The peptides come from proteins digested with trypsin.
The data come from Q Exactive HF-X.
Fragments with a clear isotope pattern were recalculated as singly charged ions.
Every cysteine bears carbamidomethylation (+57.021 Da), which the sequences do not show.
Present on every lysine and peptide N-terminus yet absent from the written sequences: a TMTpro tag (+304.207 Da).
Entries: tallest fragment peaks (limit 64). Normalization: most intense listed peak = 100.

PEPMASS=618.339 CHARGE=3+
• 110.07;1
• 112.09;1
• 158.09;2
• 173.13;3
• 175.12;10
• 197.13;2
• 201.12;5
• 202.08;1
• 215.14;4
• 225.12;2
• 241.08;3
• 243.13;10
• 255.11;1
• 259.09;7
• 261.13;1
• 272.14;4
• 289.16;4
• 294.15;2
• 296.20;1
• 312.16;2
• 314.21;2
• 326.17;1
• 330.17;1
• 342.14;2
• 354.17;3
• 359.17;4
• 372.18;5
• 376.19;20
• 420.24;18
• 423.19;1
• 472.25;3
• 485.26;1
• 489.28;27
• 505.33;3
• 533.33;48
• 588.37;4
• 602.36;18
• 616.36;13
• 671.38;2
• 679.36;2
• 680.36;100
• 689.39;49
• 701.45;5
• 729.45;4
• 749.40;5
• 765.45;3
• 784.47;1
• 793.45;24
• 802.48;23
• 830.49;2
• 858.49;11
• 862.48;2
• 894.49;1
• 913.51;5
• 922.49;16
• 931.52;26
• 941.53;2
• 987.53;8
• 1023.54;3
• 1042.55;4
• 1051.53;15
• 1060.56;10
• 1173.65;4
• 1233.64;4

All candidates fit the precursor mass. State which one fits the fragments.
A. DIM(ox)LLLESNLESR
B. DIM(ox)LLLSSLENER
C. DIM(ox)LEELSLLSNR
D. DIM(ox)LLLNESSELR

Select C (DIM(ox)LEELSLLSNR).

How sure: almost certain
Assigned peaks: 680.36 -> b3+; 689.39 -> y6+; 533.33 -> b2+; 489.28 -> y4+; 931.52 -> y8+; 793.45 -> b4+; 802.48 -> y7+; 376.19 -> y3+; 420.24 -> b1+; 602.36 -> y5+; 922.49 -> b5+; 1051.53 -> b6+; 616.36 -> b3-CH4SO+; 858.49 -> b5-CH4SO+; 243.13 -> int. LE; 175.12 -> y1+; 1060.56 -> y9+; 987.53 -> b6-CH4SO+; 259.09 -> int. EE; 913.51 -> y8-H2O+; 201.12 -> int. LS; 372.18 -> int. LEE; 359.17 -> y3-NH3+; 289.16 -> y2+; 1173.65 -> y10+; 729.45 -> b4-CH4SO+; 215.14 -> int. LE-CO; 272.14 -> y2-NH3+; 1042.55 -> y9-H2O+; 1233.64 -> b8-H2O+; 173.13 -> int. LS-CO; 765.45 -> a4+; 241.08 -> int. EE-H2O; 472.25 -> y4-NH3+; 1023.54 -> a6+; 505.33 -> a2+; 354.17 -> int. LEE-H2O; 158.09 -> y1-NH3+; 312.16 -> int. ELS-H2O; 671.38 -> y6-H2O+; 225.12 -> int. LE-H2O; 314.21 -> int. LSL; 261.13 -> int. IM(ox); 784.47 -> y7-H2O+; 894.49 -> a5+; 202.08 -> int. SN; 296.20 -> int. LSL-H2O; 485.26 -> int. LEEL; 330.17 -> int. ELS; 112.09 -> imm. R-NH3